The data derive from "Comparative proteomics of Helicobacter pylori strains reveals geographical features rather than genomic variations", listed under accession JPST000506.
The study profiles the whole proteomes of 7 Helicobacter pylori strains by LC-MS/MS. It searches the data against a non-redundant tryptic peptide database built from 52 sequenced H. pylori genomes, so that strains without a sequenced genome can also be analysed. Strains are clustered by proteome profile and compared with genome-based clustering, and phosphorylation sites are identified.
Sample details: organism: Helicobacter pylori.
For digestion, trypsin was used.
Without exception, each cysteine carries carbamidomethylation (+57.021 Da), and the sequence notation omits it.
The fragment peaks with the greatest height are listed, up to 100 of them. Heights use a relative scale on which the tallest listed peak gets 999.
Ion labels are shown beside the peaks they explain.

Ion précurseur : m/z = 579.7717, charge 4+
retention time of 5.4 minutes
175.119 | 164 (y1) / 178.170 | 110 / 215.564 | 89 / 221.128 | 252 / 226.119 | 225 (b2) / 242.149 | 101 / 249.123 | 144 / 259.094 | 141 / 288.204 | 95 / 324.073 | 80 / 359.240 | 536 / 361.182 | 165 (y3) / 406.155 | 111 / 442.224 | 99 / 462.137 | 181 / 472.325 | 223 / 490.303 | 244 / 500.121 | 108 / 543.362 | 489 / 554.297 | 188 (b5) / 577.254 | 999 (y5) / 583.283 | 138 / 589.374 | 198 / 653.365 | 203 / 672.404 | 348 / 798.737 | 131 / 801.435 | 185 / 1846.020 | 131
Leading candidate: PQIQSSHSNHFDFTIDTADR, very likely
Modified residues: none; Monoisotopic mass: 2315.0567 Da; Mass error: +0.4 ppm; Bonds covered: 5 of 19; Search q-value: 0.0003; Source protein: Protein VdlD (vdlD, P0A0Q7); Measured neutral mass: 2315.058 Da